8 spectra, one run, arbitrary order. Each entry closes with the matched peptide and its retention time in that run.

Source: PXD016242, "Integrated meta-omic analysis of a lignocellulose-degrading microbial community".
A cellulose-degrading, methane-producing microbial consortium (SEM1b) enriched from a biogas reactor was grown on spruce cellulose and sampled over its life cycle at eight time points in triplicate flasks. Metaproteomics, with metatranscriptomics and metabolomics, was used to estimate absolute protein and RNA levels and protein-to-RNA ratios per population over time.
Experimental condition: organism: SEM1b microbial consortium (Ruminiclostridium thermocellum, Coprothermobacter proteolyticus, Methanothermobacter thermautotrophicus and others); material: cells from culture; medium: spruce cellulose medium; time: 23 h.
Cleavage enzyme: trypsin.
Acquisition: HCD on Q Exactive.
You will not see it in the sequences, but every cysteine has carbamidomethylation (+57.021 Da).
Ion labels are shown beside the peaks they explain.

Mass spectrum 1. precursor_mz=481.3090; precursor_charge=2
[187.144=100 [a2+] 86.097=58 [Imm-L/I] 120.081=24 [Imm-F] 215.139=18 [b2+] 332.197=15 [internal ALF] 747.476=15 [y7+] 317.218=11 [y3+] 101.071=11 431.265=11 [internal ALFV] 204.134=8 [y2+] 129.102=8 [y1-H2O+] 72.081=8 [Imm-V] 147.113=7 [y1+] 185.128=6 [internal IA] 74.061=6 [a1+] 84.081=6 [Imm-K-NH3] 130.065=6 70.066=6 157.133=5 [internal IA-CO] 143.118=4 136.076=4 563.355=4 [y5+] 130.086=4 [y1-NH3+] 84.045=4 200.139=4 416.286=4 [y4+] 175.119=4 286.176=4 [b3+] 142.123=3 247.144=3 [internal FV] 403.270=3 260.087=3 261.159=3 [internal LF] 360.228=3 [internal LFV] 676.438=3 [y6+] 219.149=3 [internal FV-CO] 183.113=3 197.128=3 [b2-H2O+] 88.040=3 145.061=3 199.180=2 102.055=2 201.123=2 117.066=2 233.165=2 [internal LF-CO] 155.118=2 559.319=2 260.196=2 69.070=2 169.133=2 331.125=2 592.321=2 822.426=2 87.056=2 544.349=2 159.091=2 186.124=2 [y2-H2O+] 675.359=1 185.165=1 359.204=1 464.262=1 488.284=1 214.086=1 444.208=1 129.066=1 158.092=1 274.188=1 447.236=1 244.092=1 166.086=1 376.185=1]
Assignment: TIALFVIGK
Probability correct: 0.99
Also possible: none
Recorded at 46.2 min

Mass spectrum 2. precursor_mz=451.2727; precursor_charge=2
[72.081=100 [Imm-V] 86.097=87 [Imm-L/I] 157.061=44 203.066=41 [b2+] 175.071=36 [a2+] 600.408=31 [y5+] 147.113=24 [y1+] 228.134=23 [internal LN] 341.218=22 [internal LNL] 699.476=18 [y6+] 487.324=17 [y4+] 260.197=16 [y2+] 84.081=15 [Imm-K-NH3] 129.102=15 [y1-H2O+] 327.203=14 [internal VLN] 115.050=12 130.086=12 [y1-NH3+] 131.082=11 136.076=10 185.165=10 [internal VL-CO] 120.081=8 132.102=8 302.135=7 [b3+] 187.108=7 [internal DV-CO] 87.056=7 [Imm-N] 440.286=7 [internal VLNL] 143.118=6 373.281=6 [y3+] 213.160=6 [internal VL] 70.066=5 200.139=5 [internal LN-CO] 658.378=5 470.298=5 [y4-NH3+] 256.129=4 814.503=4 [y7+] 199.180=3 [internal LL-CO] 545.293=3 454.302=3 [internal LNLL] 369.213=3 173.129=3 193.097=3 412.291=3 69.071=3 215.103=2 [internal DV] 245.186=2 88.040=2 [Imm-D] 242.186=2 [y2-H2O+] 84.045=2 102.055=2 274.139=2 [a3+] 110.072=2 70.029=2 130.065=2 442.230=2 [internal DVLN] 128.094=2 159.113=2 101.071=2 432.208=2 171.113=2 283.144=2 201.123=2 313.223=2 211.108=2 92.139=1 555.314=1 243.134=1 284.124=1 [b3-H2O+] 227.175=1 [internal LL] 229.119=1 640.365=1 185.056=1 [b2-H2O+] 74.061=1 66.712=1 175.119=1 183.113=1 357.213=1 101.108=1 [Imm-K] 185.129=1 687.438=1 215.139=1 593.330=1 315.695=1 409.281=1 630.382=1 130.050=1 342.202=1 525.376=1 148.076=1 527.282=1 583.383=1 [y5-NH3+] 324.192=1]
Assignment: SDVLNLLK
Probability correct: 0.99
Also possible: none
Recorded at 39.1 min

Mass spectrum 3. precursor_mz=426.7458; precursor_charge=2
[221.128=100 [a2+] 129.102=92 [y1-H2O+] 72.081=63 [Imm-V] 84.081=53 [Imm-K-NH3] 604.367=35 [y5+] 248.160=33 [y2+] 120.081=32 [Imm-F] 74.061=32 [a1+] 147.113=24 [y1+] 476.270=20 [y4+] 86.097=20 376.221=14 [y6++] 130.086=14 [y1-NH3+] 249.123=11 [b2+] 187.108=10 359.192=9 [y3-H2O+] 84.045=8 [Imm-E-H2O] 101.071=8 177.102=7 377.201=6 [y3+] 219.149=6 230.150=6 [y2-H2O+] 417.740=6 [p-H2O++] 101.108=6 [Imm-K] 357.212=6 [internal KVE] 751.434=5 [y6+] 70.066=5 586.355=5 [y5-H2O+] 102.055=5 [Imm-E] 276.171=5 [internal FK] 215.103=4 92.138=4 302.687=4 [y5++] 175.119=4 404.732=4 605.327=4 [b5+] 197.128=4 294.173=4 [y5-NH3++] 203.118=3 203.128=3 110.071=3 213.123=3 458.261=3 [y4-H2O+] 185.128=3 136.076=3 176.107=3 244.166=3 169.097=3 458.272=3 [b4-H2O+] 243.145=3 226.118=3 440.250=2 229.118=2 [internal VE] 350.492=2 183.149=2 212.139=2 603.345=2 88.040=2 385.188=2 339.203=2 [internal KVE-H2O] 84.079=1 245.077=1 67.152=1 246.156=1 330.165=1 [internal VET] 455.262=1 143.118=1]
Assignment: TFKVETK
Probability correct: 0.99
Also possible: none
Recorded at 13.3 min

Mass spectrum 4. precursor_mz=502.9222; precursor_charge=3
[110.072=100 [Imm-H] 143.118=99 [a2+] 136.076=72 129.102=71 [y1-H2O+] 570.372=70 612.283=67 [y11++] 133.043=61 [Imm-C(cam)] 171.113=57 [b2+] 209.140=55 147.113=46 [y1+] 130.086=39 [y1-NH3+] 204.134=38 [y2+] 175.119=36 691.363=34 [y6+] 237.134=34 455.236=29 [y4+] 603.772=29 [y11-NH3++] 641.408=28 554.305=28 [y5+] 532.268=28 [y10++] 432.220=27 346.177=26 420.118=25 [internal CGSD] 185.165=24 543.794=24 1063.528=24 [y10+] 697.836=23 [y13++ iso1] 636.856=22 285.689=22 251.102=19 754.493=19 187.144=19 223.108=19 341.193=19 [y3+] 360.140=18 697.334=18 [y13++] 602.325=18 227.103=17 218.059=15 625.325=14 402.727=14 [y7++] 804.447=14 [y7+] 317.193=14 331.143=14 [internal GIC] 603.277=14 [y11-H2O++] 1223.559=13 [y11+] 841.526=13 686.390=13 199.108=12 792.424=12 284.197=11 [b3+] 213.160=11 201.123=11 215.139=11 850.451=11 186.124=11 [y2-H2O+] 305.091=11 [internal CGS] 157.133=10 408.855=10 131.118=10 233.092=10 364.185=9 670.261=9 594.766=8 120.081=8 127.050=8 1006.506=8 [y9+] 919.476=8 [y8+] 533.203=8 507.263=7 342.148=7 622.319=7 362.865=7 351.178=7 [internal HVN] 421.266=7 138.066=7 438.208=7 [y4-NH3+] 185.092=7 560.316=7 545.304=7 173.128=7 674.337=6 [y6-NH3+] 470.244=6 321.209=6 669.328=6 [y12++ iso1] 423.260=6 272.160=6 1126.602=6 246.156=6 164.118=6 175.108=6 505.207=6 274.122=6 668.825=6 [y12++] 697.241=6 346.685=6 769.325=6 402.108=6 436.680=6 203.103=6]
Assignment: IGICGSDIHVNHGK
Probability correct: 0.99
Also possible: none
Recorded at 16.9 min

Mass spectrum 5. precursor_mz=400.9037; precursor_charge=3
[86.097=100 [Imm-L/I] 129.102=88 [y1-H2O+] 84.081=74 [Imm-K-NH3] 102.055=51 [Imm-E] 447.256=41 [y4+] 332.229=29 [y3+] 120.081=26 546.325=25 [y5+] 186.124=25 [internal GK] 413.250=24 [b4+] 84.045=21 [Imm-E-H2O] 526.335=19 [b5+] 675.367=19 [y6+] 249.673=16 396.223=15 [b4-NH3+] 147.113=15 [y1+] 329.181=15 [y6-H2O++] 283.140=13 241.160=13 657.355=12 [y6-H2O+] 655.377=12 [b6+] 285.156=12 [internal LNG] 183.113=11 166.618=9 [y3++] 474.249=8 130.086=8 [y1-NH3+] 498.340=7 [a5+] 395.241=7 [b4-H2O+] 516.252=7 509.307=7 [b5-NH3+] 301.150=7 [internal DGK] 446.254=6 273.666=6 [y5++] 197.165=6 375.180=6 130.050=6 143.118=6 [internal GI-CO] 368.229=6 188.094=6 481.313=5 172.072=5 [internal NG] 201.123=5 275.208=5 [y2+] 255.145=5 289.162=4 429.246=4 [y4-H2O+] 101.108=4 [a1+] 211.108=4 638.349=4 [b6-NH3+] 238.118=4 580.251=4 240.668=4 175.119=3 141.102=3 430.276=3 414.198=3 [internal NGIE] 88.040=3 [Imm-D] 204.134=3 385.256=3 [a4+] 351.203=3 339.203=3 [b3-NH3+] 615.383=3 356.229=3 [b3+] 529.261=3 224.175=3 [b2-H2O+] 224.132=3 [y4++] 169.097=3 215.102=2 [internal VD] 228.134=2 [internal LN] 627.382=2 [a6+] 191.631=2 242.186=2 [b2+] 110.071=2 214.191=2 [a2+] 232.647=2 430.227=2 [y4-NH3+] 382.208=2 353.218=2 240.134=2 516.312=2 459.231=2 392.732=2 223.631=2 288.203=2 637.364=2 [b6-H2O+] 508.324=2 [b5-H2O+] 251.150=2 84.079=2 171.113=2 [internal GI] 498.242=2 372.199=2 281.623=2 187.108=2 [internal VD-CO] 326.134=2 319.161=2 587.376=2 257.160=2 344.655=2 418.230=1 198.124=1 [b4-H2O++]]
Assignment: KLNGIEVDGKK
Probability correct: 0.99
Also possible: none
Recorded at 13.6 min

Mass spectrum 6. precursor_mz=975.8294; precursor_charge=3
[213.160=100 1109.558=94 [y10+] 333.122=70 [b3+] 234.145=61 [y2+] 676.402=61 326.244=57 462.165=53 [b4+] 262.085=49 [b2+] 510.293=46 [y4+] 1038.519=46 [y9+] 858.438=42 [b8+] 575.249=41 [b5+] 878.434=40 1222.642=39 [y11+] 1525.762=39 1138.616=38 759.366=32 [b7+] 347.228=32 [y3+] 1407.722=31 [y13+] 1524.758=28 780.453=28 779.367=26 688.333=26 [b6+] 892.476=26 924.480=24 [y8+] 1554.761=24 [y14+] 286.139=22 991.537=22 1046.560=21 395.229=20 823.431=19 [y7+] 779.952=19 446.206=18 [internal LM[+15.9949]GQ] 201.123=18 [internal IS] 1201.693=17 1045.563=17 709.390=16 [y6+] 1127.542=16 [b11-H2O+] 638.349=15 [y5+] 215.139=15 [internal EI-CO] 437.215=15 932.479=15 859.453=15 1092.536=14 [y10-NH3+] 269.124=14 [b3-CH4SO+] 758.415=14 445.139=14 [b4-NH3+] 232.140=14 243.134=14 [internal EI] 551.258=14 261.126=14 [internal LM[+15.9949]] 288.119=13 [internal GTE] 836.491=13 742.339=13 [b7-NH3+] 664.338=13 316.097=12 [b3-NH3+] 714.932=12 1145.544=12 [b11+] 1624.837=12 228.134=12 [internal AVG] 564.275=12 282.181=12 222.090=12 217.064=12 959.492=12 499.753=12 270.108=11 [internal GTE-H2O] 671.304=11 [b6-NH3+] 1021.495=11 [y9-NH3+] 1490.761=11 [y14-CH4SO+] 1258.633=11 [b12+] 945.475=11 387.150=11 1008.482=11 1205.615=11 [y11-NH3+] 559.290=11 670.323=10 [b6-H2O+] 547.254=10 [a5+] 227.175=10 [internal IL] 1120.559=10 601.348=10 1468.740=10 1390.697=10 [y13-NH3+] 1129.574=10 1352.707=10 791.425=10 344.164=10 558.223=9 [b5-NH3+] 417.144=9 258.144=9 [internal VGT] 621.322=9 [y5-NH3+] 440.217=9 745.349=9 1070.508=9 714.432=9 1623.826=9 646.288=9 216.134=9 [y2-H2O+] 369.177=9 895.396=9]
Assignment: M[+15.9949]NAEILAVGTELLM[+15.9949]GQIANTNAQYISK
Probability correct: 0.98
Also possible: none
Recorded at 62.5 min

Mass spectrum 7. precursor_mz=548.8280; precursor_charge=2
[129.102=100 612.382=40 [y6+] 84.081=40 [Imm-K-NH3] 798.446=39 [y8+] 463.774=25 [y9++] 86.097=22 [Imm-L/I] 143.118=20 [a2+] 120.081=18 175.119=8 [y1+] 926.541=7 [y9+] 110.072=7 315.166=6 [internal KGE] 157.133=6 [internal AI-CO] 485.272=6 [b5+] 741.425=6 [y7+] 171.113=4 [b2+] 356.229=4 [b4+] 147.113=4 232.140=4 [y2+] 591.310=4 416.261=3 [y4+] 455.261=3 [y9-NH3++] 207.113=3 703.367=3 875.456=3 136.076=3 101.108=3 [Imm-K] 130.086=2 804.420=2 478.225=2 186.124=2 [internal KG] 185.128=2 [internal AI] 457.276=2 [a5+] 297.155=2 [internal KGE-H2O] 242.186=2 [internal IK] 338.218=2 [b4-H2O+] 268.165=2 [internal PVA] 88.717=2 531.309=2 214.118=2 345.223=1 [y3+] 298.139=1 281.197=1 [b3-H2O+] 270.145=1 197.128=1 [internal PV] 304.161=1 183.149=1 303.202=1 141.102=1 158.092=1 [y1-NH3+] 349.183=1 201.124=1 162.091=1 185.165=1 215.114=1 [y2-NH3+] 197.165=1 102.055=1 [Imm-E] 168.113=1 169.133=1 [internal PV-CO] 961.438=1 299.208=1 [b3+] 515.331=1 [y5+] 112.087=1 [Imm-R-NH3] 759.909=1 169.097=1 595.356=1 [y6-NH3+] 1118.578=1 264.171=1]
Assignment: GIKGEPVAIGR
Probability correct: 0.99
Also possible: none
Recorded at 17.3 min

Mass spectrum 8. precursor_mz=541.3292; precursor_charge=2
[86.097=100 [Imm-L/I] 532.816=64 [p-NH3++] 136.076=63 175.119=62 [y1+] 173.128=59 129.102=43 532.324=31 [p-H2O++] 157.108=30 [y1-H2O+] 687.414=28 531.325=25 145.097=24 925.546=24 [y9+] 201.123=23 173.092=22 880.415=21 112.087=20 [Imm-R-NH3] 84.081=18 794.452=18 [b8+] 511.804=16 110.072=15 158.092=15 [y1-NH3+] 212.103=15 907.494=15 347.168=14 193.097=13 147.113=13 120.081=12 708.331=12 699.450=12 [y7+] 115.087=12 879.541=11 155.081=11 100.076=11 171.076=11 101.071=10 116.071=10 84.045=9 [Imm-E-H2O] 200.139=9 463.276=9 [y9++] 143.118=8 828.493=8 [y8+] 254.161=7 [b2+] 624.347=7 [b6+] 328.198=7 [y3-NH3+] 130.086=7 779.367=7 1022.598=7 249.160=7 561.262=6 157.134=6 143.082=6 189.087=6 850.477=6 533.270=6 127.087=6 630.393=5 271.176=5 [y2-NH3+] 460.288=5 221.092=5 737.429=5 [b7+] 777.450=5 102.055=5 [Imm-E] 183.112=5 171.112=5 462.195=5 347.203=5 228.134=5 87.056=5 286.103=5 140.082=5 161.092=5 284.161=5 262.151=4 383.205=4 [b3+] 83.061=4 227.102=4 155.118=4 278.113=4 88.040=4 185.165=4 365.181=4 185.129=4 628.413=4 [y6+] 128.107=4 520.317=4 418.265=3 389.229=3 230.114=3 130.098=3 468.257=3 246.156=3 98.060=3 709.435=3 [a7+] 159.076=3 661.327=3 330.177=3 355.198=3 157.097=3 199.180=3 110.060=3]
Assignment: RPEAGLLGIR
Probability correct: 0.99
Also possible: none
Recorded at 23.5 min